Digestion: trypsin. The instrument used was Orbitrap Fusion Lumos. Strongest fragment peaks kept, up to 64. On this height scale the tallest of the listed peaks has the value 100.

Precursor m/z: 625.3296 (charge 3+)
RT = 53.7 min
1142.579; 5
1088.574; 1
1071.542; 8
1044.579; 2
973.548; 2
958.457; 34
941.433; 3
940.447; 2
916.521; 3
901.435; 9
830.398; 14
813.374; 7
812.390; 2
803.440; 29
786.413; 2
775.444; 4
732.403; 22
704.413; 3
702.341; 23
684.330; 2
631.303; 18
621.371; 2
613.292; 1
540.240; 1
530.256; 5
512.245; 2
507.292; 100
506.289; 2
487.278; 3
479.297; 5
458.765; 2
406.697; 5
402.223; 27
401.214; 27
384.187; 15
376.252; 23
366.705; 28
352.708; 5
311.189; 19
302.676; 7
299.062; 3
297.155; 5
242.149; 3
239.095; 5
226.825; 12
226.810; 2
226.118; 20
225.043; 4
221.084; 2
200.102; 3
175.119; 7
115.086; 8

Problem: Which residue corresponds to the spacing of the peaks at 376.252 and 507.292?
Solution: A gap of 131.040 fits methionine (M), residue mass 131.040.

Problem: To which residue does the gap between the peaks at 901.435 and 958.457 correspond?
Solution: Between the peaks lies a gap of 57.022, matching glycine (G), for which the residue mass is 57.021.

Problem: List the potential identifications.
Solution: (+304.21)-AMPQALGAQATEPER
How sure: 99%

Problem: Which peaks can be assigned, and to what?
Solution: 175.119 is y1, 401.214 is y3, 530.256 is y4, 631.303 is y5, 702.341 is y6, 830.398 is y7, 901.435 is y8, 958.457 is y9, 1071.542 is y10, 1142.579 is y11, 376.252 is b1, 507.292 is b2, 732.403 is b4, 803.440 is b5, 916.521 is b6, 973.548 is b7, 1044.579 is b8, 384.187 is y3-NH3, 512.245 is y4-H2O, 613.292 is y5-H2O, 684.330 is y6-H2O, 812.390 is y7-H2O, 813.374 is y7-NH3, 406.697 is y7-H2O++, 940.447 is y9-H2O, 941.433 is y9-NH3, 786.413 is b5-NH3, 479.297 is a2, 704.413 is a4, 775.444 is a5, 200.102 is internal-QA, 226.118 is internal-PQ, 242.149 is internal-ALG, 297.155 is internal-PQA